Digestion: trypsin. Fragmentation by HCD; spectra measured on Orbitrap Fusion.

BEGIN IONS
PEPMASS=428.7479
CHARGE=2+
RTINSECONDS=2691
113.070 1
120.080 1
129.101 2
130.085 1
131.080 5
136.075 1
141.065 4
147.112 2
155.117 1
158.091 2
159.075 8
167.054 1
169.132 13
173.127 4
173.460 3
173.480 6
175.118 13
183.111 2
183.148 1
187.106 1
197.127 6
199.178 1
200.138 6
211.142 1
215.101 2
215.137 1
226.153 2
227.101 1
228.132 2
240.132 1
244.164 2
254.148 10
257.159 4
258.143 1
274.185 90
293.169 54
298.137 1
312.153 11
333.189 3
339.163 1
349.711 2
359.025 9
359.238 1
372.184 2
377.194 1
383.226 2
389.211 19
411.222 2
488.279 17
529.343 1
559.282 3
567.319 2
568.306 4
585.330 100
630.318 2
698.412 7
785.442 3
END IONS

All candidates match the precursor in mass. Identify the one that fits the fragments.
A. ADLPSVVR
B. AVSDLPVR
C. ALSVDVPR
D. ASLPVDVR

Chosen: D (ASLPVDVR).

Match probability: 99%
Marked peaks:
131.080: a2
141.065: b2-H2O
158.091: y1-NH3
159.075: b2
169.132: int PV-CO
175.118: y1
183.148: int LP-CO
187.106: int VD-CO
197.127: int PV
211.142: int LP
215.101: int VD
244.164: a3
254.148: b3-H2O
257.159: y2-NH3
274.185: y2
293.169: y5++
312.153: int PVD
349.711: y6++
372.184: y3-NH3
389.211: y3
411.222: int PVDV
488.279: y4
567.319: y5-H2O
568.306: y5-NH3
585.330: y5
698.412: y6
785.442: y7